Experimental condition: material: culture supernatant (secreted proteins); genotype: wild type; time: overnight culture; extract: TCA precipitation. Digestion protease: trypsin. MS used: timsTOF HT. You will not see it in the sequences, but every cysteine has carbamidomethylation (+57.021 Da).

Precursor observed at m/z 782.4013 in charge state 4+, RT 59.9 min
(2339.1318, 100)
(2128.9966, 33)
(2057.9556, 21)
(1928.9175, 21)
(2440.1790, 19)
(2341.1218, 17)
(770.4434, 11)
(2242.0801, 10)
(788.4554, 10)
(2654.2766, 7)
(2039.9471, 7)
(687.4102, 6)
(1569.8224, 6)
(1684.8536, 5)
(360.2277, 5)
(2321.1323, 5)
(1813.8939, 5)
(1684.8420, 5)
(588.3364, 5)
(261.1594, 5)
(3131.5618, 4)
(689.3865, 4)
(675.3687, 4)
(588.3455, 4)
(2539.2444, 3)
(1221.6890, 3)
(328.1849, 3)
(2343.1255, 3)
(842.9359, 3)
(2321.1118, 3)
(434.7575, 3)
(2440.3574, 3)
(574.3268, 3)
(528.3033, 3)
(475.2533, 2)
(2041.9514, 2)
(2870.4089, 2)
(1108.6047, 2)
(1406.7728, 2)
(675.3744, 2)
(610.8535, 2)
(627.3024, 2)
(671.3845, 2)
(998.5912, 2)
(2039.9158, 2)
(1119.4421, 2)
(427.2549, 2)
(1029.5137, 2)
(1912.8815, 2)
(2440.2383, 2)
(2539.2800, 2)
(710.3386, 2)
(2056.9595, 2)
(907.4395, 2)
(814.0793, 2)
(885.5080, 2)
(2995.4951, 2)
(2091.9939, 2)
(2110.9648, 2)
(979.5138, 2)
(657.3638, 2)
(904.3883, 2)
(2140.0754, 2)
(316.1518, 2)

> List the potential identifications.
LFVIDVTPLAEDEDYADIKDELAEFKK
Conf.: 99%
Close rivals: none in contention

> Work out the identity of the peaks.
261.1594: b2 | 316.1518: internal DVT | 328.1849: internal VID | 360.2277: b3 | 427.2549: internal VIDV | 475.2533: internal FVID | 588.3364: b5 | 610.8535: y10^2 | 687.4102: b6 | 710.3386: y18^3 | 770.4434: b7-H2O | 788.4554: b7 | 842.9359: y14^2 | 885.5080: b8 | 907.4395: y15^2 | 979.5138: y8 | 998.5912: b9 | 1406.7728: y12 | 1569.8224: y13 | 1684.8420: y14 | 1813.8939: y15 | 1928.9175: y16 | 2039.9471: y17-H2O | 2057.9556: y17 | 2110.9648: y18-H2O | 2128.9966: y18 | 2242.0801: y19 | 2321.1118: y20-H2O | 2339.1318: y20 | 2440.1790: y21 | 2539.2444: y22 | 2654.2766: y23 | 2995.4951: y26-H2O

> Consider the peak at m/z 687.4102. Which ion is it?
Ion: b6. m/z: 687.4102. Corresponds to the first 6 residues (LFVIDV), charge 1+.

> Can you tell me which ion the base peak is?
Identity of m/z 2339.1318: y20 - the last 20 residues (PLAEDEDYADIKDELAEFKK), charge 1+.

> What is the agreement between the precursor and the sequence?
By calculation the m/z is 782.3997, which means an error of +2.1 ppm.

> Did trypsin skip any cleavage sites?
The chain stayed uncut after K19 and K26, which makes 2.